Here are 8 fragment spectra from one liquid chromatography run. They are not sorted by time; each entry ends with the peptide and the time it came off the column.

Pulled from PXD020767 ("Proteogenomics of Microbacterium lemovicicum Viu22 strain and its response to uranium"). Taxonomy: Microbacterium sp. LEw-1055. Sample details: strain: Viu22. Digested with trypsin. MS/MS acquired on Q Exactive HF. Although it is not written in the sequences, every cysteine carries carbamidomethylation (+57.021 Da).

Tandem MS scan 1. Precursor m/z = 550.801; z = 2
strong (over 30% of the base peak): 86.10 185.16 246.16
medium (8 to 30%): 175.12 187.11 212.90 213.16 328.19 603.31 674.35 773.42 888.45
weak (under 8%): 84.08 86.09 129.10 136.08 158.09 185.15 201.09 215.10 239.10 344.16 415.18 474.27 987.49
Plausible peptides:
* LVDVAELDAR	99%
What each peak is: 175.12 [y1] | 246.16 [y2] | 474.27 [y4] | 603.31 [y5] | 674.35 [y6] | 773.42 [y7] | 888.45 [y8] | 213.16 [b2] | 328.19 [b3] | 158.09 [y1-17] | 344.16 [y3-17] | 185.16 [a2] | 187.11 [int VD-28] | 201.09 [int AE] | 215.10 [int VD] | 415.18 [int DVAE] | 86.10 [immonium L/I]
Eluted at 63.8 min

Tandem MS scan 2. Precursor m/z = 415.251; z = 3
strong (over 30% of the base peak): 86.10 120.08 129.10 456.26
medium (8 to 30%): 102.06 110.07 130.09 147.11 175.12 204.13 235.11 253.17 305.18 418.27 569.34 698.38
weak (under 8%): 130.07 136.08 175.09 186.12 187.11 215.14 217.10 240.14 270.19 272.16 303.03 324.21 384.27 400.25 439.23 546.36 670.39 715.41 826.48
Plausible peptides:
* IRADLEKLTGK	99%
What each peak is: 147.11 [y1] | 204.13 [y2] | 305.18 [y3] | 418.27 [y4] | 546.36 [y5] | 270.19 [b2] | 456.26 [b4] | 569.34 [b5] | 698.38 [b6] | 826.48 [b7] | 129.10 [y1-18] | 130.09 [y1-17] | 186.12 [y2-18] | 187.11 [y2-17] | 400.25 [y4-18] | 253.17 [b2-17] | 324.21 [b3-17] | 439.23 [b4-17] | 670.39 [a6] | 215.14 [int LT] | 86.10 [immonium L/I] | 102.06 [immonium E]
Eluted at 38.5 min

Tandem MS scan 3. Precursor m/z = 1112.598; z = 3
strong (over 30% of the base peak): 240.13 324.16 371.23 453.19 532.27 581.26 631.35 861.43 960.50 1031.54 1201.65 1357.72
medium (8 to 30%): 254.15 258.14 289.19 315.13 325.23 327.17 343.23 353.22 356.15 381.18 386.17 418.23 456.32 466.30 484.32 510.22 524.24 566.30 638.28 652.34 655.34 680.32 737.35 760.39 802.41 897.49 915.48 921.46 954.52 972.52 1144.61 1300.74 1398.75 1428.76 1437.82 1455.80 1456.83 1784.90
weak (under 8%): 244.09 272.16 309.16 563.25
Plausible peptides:
* IGTVLPQTGSLAFLGPPEEAGVGLAVTEVNEAAK	99%
What each peak is: 289.19 [y3] | 418.23 [y4] | 532.27 [y5] | 631.35 [y6] | 760.39 [y7] | 861.43 [y8] | 960.50 [y9] | 1031.54 [y10] | 1144.61 [y11] | 1201.65 [y12] | 1357.72 [y14] | 1428.76 [y15] | 272.16 [b3] | 371.23 [b4] | 484.32 [b5] | 954.52 [b10] | 1455.80 [b15] | 254.15 [b3-18] | 353.22 [b4-18] | 466.30 [b5-18] | 1437.82 [b15-18] | 343.23 [a4] | 456.32 [a5] | 240.13 [int GTV-18] | 244.09 [int NE] | 258.14 [int GTV] | 309.16 [int PQT-18] | 315.13 [int NEA] | 324.16 [int PPE] | 327.17 [int PQT] | 356.15 [int PEE] | 381.18 [int GPPE] | 453.19 [int PPEE] | 524.24 [int PPEEA] | 581.26 [int PPEEAG]
Eluted at 127.2 min

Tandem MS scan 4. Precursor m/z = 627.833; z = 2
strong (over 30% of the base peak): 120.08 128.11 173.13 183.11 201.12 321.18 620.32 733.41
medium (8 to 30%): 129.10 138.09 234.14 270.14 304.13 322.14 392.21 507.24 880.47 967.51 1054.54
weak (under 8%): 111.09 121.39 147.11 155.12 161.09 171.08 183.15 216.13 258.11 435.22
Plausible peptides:
* VTSSFILDASSK	99%
What each peak is: 147.11 [y1] | 234.14 [y2] | 321.18 [y3] | 392.21 [y4] | 507.24 [y5] | 620.32 [y6] | 733.41 [y7] | 880.47 [y8] | 967.51 [y9] | 1054.54 [y10] | 201.12 [b2] | 129.10 [y1-18] | 216.13 [y2-18] | 183.11 [b2-18] | 270.14 [b3-18] | 173.13 [a2] | 304.13 [int SSF-18] | 322.14 [int SSF] | 435.22 [int SSFI] | 120.08 [immonium F]
Eluted at 63.7 min

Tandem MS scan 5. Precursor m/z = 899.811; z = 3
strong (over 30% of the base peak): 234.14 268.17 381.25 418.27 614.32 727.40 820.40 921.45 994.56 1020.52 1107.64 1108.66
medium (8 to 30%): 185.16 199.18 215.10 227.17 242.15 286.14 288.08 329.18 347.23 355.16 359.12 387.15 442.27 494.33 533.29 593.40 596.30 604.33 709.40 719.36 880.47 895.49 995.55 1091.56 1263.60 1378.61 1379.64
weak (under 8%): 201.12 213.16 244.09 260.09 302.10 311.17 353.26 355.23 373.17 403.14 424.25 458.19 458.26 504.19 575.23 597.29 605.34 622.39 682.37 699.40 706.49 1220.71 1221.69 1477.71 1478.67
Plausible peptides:
* IGDSIQLPAVLLVDGDAVTTDADALSK	99%
What each peak is: 234.14 [y2] | 347.23 [y3] | 418.27 [y4] | 533.29 [y5] | 604.33 [y6] | 719.36 [y7] | 820.40 [y8] | 921.45 [y9] | 1020.52 [y10] | 1091.56 [y11] | 1263.60 [y13] | 1378.61 [y14] | 1477.71 [y15] | 286.14 [b3] | 373.17 [b4] | 614.32 [b6] | 727.40 [b7] | 895.49 [b9] | 994.56 [b10] | 1107.64 [b11] | 1220.71 [b12] | 201.12 [y4-17^2+] | 355.16 [b4-18] | 596.30 [b6-18] | 597.29 [b6-17] | 709.40 [b7-18] | 699.40 [a7] | 185.16 [int VL-28] | 199.18 [int LL-28] | 213.16 [int VL] | 215.10 [int VD] | 227.17 [int LL] | 242.15 [int IQ] | 244.09 [int GDA] | 260.09 [int GDS] | 268.17 [int PAV] | 288.08 [int DGD] | 302.10 [int DAD] | 311.17 [int SIQ-18] | 329.18 [int SIQ] | 355.23 [int IQL] | 359.12 [int DGDA] | 381.25 [int LPAV] | 387.15 [int VDGD] | 403.14 [int TDAD] | 442.27 [int SIQL] | 494.33 [int PAVLL] | 593.40 [int PAVLLV]
Eluted at 129.0 min

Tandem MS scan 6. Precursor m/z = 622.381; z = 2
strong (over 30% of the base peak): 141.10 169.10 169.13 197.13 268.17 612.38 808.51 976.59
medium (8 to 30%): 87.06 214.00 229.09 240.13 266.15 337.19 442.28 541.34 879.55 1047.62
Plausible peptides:
* VPAPAPVAVAPVR	99%
What each peak is: 442.28 [y4] | 541.34 [y5] | 612.38 [y6] | 808.51 [y8] | 976.59 [y10] | 1047.62 [y11] | 197.13 [b2] | 268.17 [b3] | 169.13 [a2] | 141.10 [int PA-28] | 169.10 [int PA] | 240.13 [int APA] | 266.15 [int PAP] | 337.19 [int PAPA]
Eluted at 54.6 min

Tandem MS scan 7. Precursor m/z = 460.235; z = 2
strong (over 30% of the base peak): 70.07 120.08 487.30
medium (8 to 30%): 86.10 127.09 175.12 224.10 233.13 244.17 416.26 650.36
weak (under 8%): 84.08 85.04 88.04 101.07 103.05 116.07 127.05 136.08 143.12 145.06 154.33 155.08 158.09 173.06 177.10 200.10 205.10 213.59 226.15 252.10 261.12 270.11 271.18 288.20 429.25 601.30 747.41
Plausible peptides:
* DGPYAQLR	99%
What each peak is: 175.12 [y1] | 288.20 [y2] | 416.26 [y3] | 487.30 [y4] | 650.36 [y5] | 747.41 [y6] | 173.06 [b2] | 270.11 [b3] | 158.09 [y1-17] | 271.18 [y2-17] | 252.10 [b3-18] | 88.04 [a1] | 145.06 [a2] | 127.09 [int GP-28] | 155.08 [int GP] | 200.10 [int AQ] | 233.13 [int PY-28] | 261.12 [int PY] | 70.07 [immonium P] | 86.10 [immonium L/I] | 101.07 [immonium Q] | 136.08 [immonium Y]
Eluted at 39.5 min

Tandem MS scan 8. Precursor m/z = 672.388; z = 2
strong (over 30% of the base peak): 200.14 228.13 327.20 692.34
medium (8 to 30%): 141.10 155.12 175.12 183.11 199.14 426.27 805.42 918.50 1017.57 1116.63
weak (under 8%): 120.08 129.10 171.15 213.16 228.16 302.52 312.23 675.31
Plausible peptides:
* NIVVIIPSFGER	99%
What each peak is: 175.12 [y1] | 692.34 [y6] | 805.42 [y7] | 918.50 [y8] | 1017.57 [y9] | 1116.63 [y10] | 228.13 [b2] | 327.20 [b3] | 426.27 [b4] | 675.31 [y6-17] | 200.14 [a2] | 171.15 [int VV-28] | 199.14 [int VV] | 213.16 [int IV] | 312.23 [int IVV] | 120.08 [immonium F]
Eluted at 98.2 min